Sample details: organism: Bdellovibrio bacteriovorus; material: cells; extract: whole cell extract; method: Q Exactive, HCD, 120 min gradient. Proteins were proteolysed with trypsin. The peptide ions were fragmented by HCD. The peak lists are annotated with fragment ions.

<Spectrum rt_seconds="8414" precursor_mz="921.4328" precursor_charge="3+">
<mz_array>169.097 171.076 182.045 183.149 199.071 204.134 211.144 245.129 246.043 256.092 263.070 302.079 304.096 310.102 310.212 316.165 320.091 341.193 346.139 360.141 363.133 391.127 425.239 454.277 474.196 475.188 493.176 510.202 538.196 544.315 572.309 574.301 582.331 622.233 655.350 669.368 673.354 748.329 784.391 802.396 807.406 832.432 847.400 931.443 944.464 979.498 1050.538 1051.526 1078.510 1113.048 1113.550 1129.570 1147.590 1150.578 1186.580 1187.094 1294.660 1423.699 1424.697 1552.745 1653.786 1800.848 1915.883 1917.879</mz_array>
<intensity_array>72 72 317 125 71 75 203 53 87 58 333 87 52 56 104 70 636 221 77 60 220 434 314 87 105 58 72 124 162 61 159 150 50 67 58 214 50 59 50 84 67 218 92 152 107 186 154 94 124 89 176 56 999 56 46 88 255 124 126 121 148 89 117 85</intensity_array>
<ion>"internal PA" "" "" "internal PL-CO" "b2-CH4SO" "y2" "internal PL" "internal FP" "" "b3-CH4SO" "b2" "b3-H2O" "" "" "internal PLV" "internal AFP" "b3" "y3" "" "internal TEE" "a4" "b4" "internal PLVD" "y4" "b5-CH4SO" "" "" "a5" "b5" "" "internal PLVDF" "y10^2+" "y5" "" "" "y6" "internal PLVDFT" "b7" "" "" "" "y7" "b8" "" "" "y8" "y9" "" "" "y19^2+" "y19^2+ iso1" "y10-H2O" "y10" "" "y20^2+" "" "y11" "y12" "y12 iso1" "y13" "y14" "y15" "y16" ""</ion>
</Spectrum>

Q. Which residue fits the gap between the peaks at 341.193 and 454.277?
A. The step is 113.084; leucine or isoleucine (L/I) has residue mass 113.084 and matches it.

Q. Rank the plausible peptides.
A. DM[Oxidation]GAFPLVDFTEEFPAFYSQLHGK
Estimated confidence: 99%

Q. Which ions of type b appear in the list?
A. b2, b3, b4, b5, b7 and b8.

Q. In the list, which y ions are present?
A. y2, y3, y4, y5, y6, y7, y8, y9, y10, y11, y12, y13, y14, y15, y16, y19 and y20.

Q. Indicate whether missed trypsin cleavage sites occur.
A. No missed sites.